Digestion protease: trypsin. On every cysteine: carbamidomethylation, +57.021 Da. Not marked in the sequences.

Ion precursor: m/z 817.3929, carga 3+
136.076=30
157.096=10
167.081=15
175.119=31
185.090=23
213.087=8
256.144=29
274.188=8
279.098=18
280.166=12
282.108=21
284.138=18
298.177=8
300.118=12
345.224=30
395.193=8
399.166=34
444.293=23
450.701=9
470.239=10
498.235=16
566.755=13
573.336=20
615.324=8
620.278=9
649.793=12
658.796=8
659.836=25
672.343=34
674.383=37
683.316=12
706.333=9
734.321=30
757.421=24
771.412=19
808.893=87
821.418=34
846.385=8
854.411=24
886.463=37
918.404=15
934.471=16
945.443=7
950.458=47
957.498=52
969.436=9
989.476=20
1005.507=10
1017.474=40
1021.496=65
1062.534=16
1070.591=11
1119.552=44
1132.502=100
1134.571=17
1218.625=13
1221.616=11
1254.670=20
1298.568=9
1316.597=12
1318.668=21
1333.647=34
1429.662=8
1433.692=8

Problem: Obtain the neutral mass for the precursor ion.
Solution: 2449.157 Da [(m/z − 1.00728) × 3].

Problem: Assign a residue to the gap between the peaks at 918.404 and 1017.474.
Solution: The difference is 99.070, which corresponds to valine (V), residue mass 99.068.

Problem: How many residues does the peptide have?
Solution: 22 residues.

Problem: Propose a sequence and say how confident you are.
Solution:
1. YDANRNPSVDPSLAEM(ox)TEVAVR 0.99

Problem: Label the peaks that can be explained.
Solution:
136.076: Y immonium
157.096: int PS-CO
167.081: int PS-H2O
175.119: y1
185.090: int PS
213.087: int DP
274.188: y2
279.098: b2
280.166: int PSL-H2O
282.108: int DPS-H2O
298.177: int PSL
300.118: int DPS
345.224: y3
444.293: y4
450.701: b8-H2O++
566.755: b10++
573.336: y5
620.278: b5
649.793: b12-H2O++
658.796: b12++
659.836: y12++
674.383: y6
706.333: b13-H2O++
734.321: b6
757.421: y7-CH4SO
821.418: y7
886.463: y8-CH4SO
918.404: b8
950.458: y8
957.498: y9-CH4SO
989.476: a9
1017.474: b9
1021.496: y9
1070.591: y10-CH4SO
1132.502: b10
1134.571: y10
1221.616: y11
1254.670: y12-CH4SO
1298.568: b12-H2O
1316.597: b12
1318.668: y12
1429.662: b13
1433.692: y13

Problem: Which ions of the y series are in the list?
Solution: y1, y2, y3, y4, y5, y6, y7, y8, y9, y10, y11, y12 and y13.

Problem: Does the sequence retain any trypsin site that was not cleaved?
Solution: The sequence shows 1: after R5.

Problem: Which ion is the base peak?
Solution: The ion observed at m/z 1132.502 is b10. It represents the first 10 residues (YDANRNPSVD), charge 1+.